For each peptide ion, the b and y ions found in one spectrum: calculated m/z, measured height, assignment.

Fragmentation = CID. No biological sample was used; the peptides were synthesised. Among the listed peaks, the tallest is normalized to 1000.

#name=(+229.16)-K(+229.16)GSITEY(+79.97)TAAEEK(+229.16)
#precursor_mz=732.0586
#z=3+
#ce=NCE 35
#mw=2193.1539
mz	Rel. Int.	Ion
294.218	20	b1++
322.728	30	b2++
353.203	20	y4++
366.244	100	b3++
376.276	240	y1
422.786	180	b4++
473.310	170	b5++
505.318	220	y2
537.832	240	b6++
560.760	20	y7++
587.428	40	b1
625.281	20	y8++
634.361	280	y3
644.450	30	b2
659.346	220	b7++
675.805	20	y9++
705.398	1000	y4
709.870	370	b8++
745.389	190	b9++
775.863	20	y11++
776.435	210	y5
780.907	310	b10++
804.374	10	y12++
844.566	60	b4
845.429	260	b11++
877.483	140	y6
909.950	100	b12++
945.613	30	b5
1074.656	10	b6
1120.512	70	y7
1249.555	20	y8
1350.603	60	y9

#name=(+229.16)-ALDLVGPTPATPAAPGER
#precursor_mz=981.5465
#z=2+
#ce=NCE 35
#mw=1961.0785
mz	Rel. Int.	Ion
301.207	54	b1
414.291	71	b2
458.236	125	y4
529.273	804	y5
600.310	18	y6
642.402	536	b4
660.849	36	y14++
697.363	232	y7
741.471	607	b5
798.410	411	y8
831.446	36	y17++
869.448	18	y9
895.545	36	b7
966.500	214	y10
996.593	107	b8
1067.548	36	y11
1164.601	447	y12
1221.622	1000	y13
1265.730	107	b11
1320.691	232	y14
1433.775	447	y15
1504.857	107	b14
1548.802	71	y16
1661.886	36	y17
1787.974	54	b17

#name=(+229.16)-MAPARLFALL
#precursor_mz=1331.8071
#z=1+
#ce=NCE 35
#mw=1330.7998
mz	Rel. Int.	Ion
432.248	160	b2
529.301	10	b3
600.338	60	b4
732.477	50	y6
756.439	240	b5
803.514	20	y7
869.523	50	b6
900.567	260	y8
971.604	270	y9
1016.591	100	b7
1087.628	340	b8
1200.712	1000	b9

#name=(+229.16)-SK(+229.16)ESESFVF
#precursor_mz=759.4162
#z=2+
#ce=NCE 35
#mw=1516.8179
mz	Rel. Int.	Ion
445.771	30	b4++
510.292	180	b5++
553.808	390	b6++
627.343	930	b7++
628.298	350	y5
676.877	1000	b8++
715.330	10	y6
803.503	20	b3
890.535	10	b4
1019.577	30	b5
1106.609	30	b6
1253.678	40	b7

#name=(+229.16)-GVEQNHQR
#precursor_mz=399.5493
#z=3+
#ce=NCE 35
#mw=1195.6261
mz	Rel. Int.	Ion
175.119	177	y1
220.622	334	y3++
277.643	157	y4++
287.192	78	b1
303.178	745	y2
341.673	196	y5++
386.260	530	b2
406.194	20	y6++
440.236	628	y3
447.735	373	b6++
455.728	78	y7++
511.764	353	b7++
515.303	1000	b3
554.279	451	y4
643.361	314	b4
682.338	59	y5
757.404	275	b5

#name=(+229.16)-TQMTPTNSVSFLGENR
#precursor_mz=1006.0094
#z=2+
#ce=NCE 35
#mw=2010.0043
mz	Rel. Int.	Ion
289.162	40	y2
331.218	110	b1
418.204	30	y3
459.276	270	b2
475.226	40	y4
588.310	60	y5
590.317	450	b3
612.304	20	y11++
691.365	550	b4
711.355	30	y13++
735.378	200	y6
776.875	20	y14++
788.417	10	b5
822.410	220	y7
889.465	80	b6
921.479	110	y8
1090.540	100	b8
1122.554	50	y10
1189.608	160	b9
1223.601	40	y11
1276.641	100	b10
1320.654	1000	y12
1421.702	240	y13
1423.709	50	b11
1536.793	120	b12
1552.742	120	y14
1593.814	10	b13
1680.801	90	y15
1722.857	110	b14
1836.900	70	b15

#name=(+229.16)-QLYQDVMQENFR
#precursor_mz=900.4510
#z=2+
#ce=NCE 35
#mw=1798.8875
mz	Rel. Int.	Ion
322.187	20	y2
358.229	300	b1
436.230	120	y3
471.313	270	b2
565.273	50	y4
634.376	200	b3
665.298	20	y10++
693.331	90	y5
762.435	170	b4
824.372	170	y6
877.462	1000	b5
923.440	960	y7
976.530	310	b6
1038.467	220	y8
1107.571	190	b7
1166.526	210	y9
1235.629	130	b8
1329.589	380	y10
1364.672	130	b9
1442.673	320	y11
1478.715	40	b10
1625.783	70	b11